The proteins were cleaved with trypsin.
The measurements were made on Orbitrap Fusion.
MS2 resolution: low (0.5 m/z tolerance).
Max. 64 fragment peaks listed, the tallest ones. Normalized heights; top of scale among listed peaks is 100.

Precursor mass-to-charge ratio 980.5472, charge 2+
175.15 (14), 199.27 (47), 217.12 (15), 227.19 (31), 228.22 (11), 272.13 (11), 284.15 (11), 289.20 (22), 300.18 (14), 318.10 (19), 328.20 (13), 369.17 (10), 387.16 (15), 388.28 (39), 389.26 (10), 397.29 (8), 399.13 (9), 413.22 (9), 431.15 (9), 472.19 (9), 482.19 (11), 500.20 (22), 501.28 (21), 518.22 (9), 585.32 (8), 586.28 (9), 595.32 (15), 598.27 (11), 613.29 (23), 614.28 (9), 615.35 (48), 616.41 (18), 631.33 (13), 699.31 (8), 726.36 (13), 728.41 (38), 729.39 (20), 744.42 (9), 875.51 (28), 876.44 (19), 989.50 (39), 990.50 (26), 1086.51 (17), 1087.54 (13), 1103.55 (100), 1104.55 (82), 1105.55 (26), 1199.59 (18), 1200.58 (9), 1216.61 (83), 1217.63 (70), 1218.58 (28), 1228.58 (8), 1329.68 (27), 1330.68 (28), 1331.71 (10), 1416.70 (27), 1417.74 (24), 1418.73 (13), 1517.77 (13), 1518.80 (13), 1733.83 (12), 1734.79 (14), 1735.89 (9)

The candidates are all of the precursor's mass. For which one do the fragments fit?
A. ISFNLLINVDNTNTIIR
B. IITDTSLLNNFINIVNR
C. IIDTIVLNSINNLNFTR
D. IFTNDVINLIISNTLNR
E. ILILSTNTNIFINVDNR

Answer: B
Counting the matched b and y ions gives 2 for A, 18 for B, 4 for C, 2 for D and 6 for E.

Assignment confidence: firm
Fragment matches: 175.15 -> y1+ | 289.20 -> y2+ | 388.28 -> y3+ | 501.28 -> y4+ | 615.35 -> y5+ | 728.41 -> y6+ | 875.51 -> y7+ | 989.50 -> y8+ | 1103.55 -> y9+ | 1216.61 -> y10+ | 1329.68 -> y11+ | 1416.70 -> y12+ | 1517.77 -> y13+ | 1733.83 -> y15+ | 227.19 -> b2+ | 328.20 -> b3+ | 631.33 -> b6+ | 744.42 -> b7+ | 272.13 -> y2-NH3+ | 598.27 -> y5-NH3+ | 1086.51 -> y9-NH3+ | 1199.59 -> y10-NH3+ | 613.29 -> b6-H2O+ | 726.36 -> b7-H2O+ | 199.27 -> a2+ | 300.18 -> a3+ | 389.26 -> y3+ 13C | 614.28 -> b6-H2O+ 13C | 616.41 -> y5+ 13C | 729.39 -> y6+ 13C | 876.44 -> y7+ 13C | 990.50 -> y8+ 13C | 1087.54 -> y9-NH3+ 13C | 1104.55 -> y9+ 13C | 1200.58 -> y10-NH3+ 13C | 1217.63 -> y10+ 13C | 1330.68 -> y11+ 13C | 1417.74 -> y12+ 13C | 1518.80 -> y13+ 13C | 1734.79 -> y15+ 13C